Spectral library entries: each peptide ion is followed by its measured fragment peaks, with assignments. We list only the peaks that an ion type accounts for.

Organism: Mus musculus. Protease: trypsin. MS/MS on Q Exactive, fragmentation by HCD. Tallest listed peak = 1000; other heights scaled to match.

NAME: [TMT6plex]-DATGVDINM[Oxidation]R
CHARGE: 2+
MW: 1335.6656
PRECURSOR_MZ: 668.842
    112.087 <50> <immonium R-NH3>
    158.093 <93> <y1-NH3>
    175.119 <368> <y1>
    230.170 <521> <tag ion>
    258.156 <66> <y2-CH4SO>
    317.202 <86> <a1>
    345.197 <367> <b1>
    388.240 <95> <a2>
    416.235 <156> <b2>
    419.167 <59> <y3-NH3>
    485.284 <757> <y4-CH4SO>
    517.284 <116> <b3>
    549.282 <61> <y4>
    574.304 <247> <b4>
    636.841 <1000> <parent-CH4SO++>
    645.380 <77> <a5>
    673.370 <152> <b5>
    788.399 <707> <b6>
    857.450 <64> <y8-CH4SO>
    901.485 <83> <b7>
    928.485 <240> <y9-CH4SO>
    1015.526 <53> <b8>
END
Reliability: 99%